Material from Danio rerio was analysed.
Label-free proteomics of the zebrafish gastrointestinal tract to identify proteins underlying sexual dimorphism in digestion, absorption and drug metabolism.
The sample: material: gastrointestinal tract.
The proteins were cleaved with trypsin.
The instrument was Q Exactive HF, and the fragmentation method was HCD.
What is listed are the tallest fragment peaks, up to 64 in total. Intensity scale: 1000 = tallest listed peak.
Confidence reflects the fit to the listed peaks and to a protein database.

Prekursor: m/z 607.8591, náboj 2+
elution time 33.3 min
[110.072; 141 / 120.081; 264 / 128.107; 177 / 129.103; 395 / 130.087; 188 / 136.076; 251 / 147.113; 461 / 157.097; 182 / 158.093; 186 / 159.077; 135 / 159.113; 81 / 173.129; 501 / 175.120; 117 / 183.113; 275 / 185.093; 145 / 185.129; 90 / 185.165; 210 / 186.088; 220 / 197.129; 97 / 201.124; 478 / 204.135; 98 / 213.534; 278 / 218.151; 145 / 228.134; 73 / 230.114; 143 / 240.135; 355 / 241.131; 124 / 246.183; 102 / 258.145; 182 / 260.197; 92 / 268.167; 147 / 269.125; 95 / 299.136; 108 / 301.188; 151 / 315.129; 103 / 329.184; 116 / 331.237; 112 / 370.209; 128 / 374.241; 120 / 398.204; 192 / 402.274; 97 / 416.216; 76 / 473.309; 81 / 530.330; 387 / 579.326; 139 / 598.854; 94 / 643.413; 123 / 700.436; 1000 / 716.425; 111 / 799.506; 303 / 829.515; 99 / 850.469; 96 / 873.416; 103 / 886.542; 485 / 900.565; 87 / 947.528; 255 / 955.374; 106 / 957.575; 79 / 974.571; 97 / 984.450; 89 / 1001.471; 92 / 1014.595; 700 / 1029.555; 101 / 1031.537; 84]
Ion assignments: y1 +K (147.113), y2 +A (218.151), y3 +I (331.237), y4 +A (402.274), y5 +A (473.309), y6 +G (530.330), y7 +I (643.413), y8 +G (700.436), y9 +V (799.506), y10 +S (886.542), y11 +A (957.575), y12 +G (1014.595), b2 +VT (201.124), b3 +G (258.145), b4 +A (329.184), b5 +S (416.216), y1-H2O (129.103), y1-NH3 (130.087), b2-H2O (183.113), b3-H2O (240.135), b5-H2O (398.204), a2 (173.129), a4 (301.188), precursor-H2O++ (598.854), internal-VG (157.097), internal-TG (159.077), internal-AI (185.129), internal-GIG (228.134), internal-TGA (230.114)
Peptide call: VTGASVGIGAAIAK
Probability: 99%
Mods: none
Calculated monoisotopic mass: 1213.7030 Da
Precursor error: +0.5 ppm
Explained intensity: 62%
Bonds covered: 12 of 13
Observed mass: 1213.704 Da
Termini: one end was not made by the enzyme
Residues whose order the peaks leave open: V1-T2